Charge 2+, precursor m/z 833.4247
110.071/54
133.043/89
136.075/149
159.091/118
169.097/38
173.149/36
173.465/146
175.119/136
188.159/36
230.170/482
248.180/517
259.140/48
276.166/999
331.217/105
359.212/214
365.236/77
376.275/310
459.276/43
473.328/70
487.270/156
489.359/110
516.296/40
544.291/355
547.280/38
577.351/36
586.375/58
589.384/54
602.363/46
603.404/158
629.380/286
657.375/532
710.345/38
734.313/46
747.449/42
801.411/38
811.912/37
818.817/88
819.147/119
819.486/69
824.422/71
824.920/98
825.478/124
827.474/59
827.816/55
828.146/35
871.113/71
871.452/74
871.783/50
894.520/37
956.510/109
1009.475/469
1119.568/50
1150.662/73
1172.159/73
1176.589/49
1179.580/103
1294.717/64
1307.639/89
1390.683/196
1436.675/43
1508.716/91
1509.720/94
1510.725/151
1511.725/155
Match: [+229.1629]-EQGIPAMYGVDTR
P(correct): 99%
PTMs: a TMT 6/10/11-plex tag on the N-terminus
Theoretical neutral mass: 1664.8395 Da
Error: -2.8 ppm
Observed mass: 1664.835 Da
Fragment annotation:
imm Y 136.075
internal PA 169.097
y1 175.119
tag ion 230.170
y2-17 259.140
y2 276.166
a1 331.217
b1 359.212
a2 459.276
b2 487.270
a3 516.296
b3 544.291
y5 547.280
a4 629.380
b4 657.375
y6 710.345
precursor-18^2+ 824.422
precursor-18^2+ isotope 824.920
b7 956.510
y9 1009.475
b8 1119.568
b9 1176.589
y11 1179.580
y12 1307.639
b11 1390.683

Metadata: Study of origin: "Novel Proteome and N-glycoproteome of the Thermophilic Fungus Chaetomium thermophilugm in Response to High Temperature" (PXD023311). organism=Thermochaetoides thermophila. The sample: strain: CGMCC 3.17990; material: mycelium; medium: CCM medium; time: 3 days growth; temperature: 30, 50 and 55 °C mixed in one TMT set; fraction: 14. Proteolysis: trypsin. The measurements used Q Exactive Plus as the mass spectrometer and HCD for fragmentation.